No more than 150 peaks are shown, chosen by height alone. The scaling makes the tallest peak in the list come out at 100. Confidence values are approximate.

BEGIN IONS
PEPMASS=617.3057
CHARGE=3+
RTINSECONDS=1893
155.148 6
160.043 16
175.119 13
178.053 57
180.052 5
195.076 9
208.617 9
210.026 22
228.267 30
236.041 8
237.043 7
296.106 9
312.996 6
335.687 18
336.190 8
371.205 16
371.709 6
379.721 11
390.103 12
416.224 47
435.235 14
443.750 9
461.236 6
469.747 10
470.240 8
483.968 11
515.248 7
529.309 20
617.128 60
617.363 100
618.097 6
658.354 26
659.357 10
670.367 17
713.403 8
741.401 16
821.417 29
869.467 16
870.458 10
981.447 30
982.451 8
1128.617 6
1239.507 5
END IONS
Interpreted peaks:
416.224: y4
981.447: y8
821.417: y7
658.354: y6
529.309: y5
335.687: b5²⁺
670.367: b5
869.467: b7
741.401: b6
371.205: b6²⁺
435.235: b7²⁺
175.119: y1
659.357: y6+i
208.617: y4²⁺
336.190: b5²⁺+i
982.451: y8+i
713.403: a6
515.248: b8²⁺
371.709: b6²⁺+i
Candidate: (cam)-RKAEQAQC(cam)YELPSGR - 0.55; RKAE(cam)QAQC(cam)YELPSGR - 0.10; RK(cam)AEQAQC(cam)YELPSGR - 0.05
Observed mass: 1848.895 Da

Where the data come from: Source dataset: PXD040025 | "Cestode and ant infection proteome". Sample organism: Temnothorax nylanderi. The study asks how the cestode Anomotaenia brevis changes its ant intermediate host Temnothorax nylanderi, which lives longer and changes behaviour and colour when infected. Haemolymph proteomes of infected ants and uninfected ants were compared to find parasite-secreted proteins and shifts in host proteins. Proteolytic enzyme: trypsin. Instrument: Q Exactive HF; fragmentation: HCD.